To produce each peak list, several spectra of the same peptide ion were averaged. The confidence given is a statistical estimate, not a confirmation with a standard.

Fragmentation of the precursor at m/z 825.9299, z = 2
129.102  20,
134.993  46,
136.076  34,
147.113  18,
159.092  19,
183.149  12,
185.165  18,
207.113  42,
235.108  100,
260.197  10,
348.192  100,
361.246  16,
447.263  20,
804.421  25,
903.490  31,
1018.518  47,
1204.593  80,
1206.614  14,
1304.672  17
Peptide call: AYLVWDVADAWTLK
Match confidence: secure, 99%
Modifications: none
Elemental formula: C80H115N17O21
Matched intensity: 84%
Peak annotations: 129.102 is y(1)-H2O, 136.076 is immonium Y, 147.113 is y(1), 159.092 is immonium W, 207.113 is a(2), 235.108 is b(2), 260.197 is y(2), 348.192 is b(3), 361.246 is y(3), 447.263 is b(4), 804.421 is y(7), 903.490 is y(8), 1018.518 is y(9), 1204.593 is y(10)

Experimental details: Sampled organism(s): Escherichia coli. The technique used to fragment the peptides was HCD.